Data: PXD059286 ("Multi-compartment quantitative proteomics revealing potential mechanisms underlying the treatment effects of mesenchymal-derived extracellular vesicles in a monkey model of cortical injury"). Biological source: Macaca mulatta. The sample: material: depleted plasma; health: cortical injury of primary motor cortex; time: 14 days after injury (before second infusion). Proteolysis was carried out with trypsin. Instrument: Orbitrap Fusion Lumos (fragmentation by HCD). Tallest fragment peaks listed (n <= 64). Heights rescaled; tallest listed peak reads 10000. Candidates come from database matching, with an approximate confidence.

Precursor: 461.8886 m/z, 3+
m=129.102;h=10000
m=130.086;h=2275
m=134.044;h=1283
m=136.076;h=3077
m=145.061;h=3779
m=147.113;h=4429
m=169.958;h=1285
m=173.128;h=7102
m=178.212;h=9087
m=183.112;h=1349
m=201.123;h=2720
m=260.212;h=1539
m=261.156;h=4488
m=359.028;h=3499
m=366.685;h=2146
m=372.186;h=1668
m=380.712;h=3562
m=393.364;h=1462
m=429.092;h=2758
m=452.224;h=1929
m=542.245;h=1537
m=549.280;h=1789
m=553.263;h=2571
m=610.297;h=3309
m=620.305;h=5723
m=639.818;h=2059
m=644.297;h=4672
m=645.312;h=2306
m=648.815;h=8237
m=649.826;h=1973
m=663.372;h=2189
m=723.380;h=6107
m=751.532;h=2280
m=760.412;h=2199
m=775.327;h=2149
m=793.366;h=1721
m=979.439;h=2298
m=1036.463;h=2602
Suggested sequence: SGGSDRSIAYENK, 90%
Theoretical neutral mass: 1382.6426 Da; Precursor mass error: +1.0 ppm; Share of listed intensity explained: 37%; Bond coverage: 5 of 12; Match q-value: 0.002; Neutral mass: 1382.644 Da
Matched peaks:
- 129.10: y1-H2O
- 130.09: y1-NH3
- 136.08: imm(Y)
- 145.06: b2
- 147.11: y1
- 261.16: y2
- 372.19: y3-H2O
- 553.26: y4
- 620.31: y11(2+)
- 648.82: y12(2+)